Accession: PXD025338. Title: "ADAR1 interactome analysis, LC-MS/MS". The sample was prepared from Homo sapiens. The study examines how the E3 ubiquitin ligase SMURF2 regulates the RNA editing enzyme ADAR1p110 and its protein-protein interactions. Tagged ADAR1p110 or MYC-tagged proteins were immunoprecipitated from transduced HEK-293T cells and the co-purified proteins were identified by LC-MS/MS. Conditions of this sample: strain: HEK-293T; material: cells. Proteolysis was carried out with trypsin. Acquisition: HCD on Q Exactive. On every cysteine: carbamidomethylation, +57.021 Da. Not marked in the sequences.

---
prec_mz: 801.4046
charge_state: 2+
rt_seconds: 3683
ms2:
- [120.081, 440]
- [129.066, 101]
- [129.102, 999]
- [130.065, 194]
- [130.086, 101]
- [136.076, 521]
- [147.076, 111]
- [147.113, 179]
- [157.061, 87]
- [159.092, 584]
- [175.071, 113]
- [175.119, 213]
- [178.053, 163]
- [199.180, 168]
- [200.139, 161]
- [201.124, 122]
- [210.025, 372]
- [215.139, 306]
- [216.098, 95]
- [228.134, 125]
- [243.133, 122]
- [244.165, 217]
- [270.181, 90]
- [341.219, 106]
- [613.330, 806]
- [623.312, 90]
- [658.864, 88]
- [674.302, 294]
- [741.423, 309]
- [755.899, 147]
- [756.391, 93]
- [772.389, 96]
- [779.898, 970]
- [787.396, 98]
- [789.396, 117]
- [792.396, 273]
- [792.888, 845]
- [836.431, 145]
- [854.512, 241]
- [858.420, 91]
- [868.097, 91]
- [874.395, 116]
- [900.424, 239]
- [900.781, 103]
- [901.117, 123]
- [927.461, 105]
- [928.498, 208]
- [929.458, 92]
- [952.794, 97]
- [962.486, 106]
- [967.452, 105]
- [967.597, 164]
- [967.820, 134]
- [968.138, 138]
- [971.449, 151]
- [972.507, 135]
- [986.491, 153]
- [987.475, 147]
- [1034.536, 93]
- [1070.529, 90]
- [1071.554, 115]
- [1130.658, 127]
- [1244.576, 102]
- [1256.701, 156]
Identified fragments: 129.102 -> a1, 792.888 -> prec-NH3++, 674.302 -> y6, 792.396 -> prec-H2O++, 175.119 -> y1, 928.498 -> b8, 971.449 -> y9-NH3, 341.219 -> b3, 1244.576 -> y11-NH3, 270.181 -> b2
Peptide call: (+43.01)-LLACIASRPGQCGR
Estimated confidence: unlikely, 25%
Could also be: anything else [likely, 75%]
Measured neutral mass: 1600.795 Da